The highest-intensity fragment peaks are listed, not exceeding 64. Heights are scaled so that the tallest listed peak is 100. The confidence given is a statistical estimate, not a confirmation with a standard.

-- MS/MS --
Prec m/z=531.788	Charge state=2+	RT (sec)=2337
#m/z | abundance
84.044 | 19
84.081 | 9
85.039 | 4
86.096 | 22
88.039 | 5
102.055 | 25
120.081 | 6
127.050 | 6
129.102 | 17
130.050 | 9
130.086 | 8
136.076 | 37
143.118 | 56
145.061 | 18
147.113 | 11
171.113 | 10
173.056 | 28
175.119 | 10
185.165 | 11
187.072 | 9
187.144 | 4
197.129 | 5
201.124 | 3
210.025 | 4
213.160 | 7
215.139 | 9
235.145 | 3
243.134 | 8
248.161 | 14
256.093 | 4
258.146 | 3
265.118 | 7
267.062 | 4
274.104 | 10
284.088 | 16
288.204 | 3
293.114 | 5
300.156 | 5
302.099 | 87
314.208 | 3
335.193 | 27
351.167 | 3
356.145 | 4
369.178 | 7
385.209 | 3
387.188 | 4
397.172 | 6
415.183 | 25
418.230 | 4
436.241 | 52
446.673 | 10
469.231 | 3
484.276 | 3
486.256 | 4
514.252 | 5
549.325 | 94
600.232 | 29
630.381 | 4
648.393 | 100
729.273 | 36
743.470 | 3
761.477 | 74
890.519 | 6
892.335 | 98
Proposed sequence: DGELVITSTK (99%)
Formula: C45H79N11O18
Theoretical neutral mass: 1061.5605 Da
Explained intensity: 67%
Source protein: Prokaryotic-type class I peptide chain release factors domain-containing protein (KIW84_042112, A0A9D5AS68)
Protein's organism: Pisum sativum
Neutral mass: 1061.561 Da
Order not shown by the fragments: D1-G2
Annotated peaks: y1+ = 147.11, y2+ = 248.16, y3+ = 335.19, y4+ = 436.24, y5+ = 549.33, y6+ = 648.39, y7+ = 761.48, y8+ = 890.52, b2+ = 173.06, b3+ = 302.10, b4+ = 415.18, b5+ = 514.25, y1-H2O+ = 129.10, y1-NH3+ = 130.09, y4-H2O+ = 418.23, y6-H2O+ = 630.38, y7-H2O+ = 743.47, b3-H2O+ = 284.09, b4-H2O+ = 397.17, a1+ = 88.04, a2+ = 145.06, a3+ = 274.10, a4+ = 387.19, a5+ = 486.26, internal LV-CO = 185.17, internal GE = 187.07, internal IT-CO = 187.14, internal IT-H2O = 197.13, internal LV = 213.16, internal IT = 215.14, internal EL = 243.13, internal GEL = 300.16, internal VIT = 314.21, imm. E-H2O = 84.04, imm. K-NH3 = 84.08, imm. L/I = 86.10, imm. E = 102.06

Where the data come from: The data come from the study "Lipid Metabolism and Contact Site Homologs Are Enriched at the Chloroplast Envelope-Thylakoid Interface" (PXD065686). This sample is of Lathyrus oleraceus origin. Experimental condition: material: chloroplast membrane fraction; extract: sucrose gradient membrane fraction, in-gel tryptic digest. The protein sample was treated with trypsin for digestion. Acquired on Orbitrap Eclipse.